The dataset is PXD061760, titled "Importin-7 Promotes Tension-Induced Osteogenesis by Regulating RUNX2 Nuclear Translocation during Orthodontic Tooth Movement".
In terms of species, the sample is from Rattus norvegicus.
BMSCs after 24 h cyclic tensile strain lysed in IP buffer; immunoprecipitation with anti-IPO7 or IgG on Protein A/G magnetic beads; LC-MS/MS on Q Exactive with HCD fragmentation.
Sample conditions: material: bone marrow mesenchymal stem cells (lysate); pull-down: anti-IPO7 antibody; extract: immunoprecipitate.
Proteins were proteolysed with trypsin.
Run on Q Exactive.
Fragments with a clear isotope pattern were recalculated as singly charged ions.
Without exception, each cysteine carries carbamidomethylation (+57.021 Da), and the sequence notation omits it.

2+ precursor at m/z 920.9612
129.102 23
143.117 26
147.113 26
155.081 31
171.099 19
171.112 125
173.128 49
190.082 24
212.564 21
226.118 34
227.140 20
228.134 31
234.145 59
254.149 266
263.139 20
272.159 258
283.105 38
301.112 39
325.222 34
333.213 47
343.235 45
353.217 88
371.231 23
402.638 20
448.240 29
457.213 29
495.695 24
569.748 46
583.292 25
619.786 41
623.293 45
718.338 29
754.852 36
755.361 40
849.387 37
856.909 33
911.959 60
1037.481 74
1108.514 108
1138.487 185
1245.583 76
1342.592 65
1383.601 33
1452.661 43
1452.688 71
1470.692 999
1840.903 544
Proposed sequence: VATVPQHATSGPGPADVSK and a sodium ion in place of a proton (+21.982 Da), position not fixed by the fragments
Conf.: very likely, 90%
Ion assignments: y1-H2O 129.102 | a2 143.117 | y1 147.113 | internal-GP 155.081 | b2 171.112 | internal-PQ 226.118 | y2 234.145 | b3-H2O 254.149 | b3 272.159 | y3 333.213 | a4 343.235 | b4-H2O 353.217 | b4 371.231 | y13^2 623.293 | b16^2 754.852 | b16^2 isotope 755.361 | precursor-H2O^2 911.959 | y11 1037.481 | y12 1108.514 | y13 1245.583 | y15-H2O 1452.688 | y15 1470.692 | precursor 1840.903